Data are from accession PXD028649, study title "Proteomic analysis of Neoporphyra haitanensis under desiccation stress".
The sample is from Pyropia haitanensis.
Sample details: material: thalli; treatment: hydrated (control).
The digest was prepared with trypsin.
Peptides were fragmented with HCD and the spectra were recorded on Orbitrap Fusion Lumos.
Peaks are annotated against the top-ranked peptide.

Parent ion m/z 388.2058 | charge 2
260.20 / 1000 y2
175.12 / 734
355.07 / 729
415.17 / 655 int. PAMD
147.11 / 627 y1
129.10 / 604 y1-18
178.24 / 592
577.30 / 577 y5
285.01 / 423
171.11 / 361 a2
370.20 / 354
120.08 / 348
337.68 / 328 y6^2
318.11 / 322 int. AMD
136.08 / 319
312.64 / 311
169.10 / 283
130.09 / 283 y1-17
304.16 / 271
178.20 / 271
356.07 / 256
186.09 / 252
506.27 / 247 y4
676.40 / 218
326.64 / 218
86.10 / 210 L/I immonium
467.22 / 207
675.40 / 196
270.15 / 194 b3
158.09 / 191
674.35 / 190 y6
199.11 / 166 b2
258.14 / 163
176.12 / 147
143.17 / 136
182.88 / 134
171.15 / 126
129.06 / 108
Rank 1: TPAMDLK
Match probability: 98%
Other possibilities: -
Modified residues: none
Elemental formula: C33H58N8O11S
Mass error: +3.2 ppm
Matched intensity: 45%
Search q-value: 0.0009
Measured neutral mass: 774.397 Da